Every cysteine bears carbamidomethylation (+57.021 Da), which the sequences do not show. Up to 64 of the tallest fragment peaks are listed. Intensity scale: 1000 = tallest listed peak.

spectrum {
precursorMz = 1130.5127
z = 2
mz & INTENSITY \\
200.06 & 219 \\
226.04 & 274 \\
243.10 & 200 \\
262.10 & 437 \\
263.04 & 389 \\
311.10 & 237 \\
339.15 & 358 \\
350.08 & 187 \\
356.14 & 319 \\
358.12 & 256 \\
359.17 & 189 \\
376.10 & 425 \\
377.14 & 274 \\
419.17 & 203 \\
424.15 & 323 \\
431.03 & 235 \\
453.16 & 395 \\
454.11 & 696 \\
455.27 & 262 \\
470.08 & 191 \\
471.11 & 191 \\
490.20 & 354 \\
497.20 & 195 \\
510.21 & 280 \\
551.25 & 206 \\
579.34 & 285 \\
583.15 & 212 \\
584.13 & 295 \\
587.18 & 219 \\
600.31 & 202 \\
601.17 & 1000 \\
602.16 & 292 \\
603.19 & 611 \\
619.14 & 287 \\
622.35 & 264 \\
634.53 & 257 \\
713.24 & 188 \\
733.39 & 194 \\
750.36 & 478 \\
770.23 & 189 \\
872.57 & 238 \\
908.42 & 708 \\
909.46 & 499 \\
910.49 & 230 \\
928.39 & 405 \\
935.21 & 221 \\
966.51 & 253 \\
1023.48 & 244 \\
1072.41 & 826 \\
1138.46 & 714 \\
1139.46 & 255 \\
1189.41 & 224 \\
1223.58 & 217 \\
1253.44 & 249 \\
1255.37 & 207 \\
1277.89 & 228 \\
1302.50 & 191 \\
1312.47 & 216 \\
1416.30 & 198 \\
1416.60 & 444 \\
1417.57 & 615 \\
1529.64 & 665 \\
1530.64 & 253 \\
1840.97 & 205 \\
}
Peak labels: 226.04 = b2-NH3 | 243.10 = b2 | 262.10 = y2 | 339.15 = b3-NH3 | 356.14 = b3 | 358.12 = y3-H2O | 376.10 = y3 | 453.16 = b4-H2O | 454.11 = b4-NH3 | 455.27 = b4-NH3 iso1 | 471.11 = b4 | 490.20 = y4 | 600.31 = b5-H2O | 601.17 = b5-NH3 | 602.16 = b5-NH3 iso1 | 603.19 = y5 | 713.24 = b6-H2O | 733.39 = y6-NH3 | 750.36 = y6 | 908.42 = y8 | 909.46 = y8 iso1 | 1023.48 = y9 | 1138.46 = y10 | 1139.46 = y10 iso1 | 1253.44 = y11 | 1416.60 = y12 | 1529.64 = y13 | 1530.64 = y13 iso1
Ranking:
- QNIDM[Oxidation]ILYDDDGTFLNNSR | very strong
Elemental formula: C95H146N26O36S
Error: -0.2 ppm
Matched intensity: 54%
Backbone bonds with an ion: 14 of 18
Protein's organism: Trichodesmium erythraeum
Neutral mass: 2259.011 Da

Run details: The sample material stems from Trichodesmium erythraeum IMS101. Recorded for this sample: strain: IMS101. The sample was digested using trypsin. The spectra were recorded on Orbitrap Fusion. The fragment scans are low resolution (about ±0.5 m/z).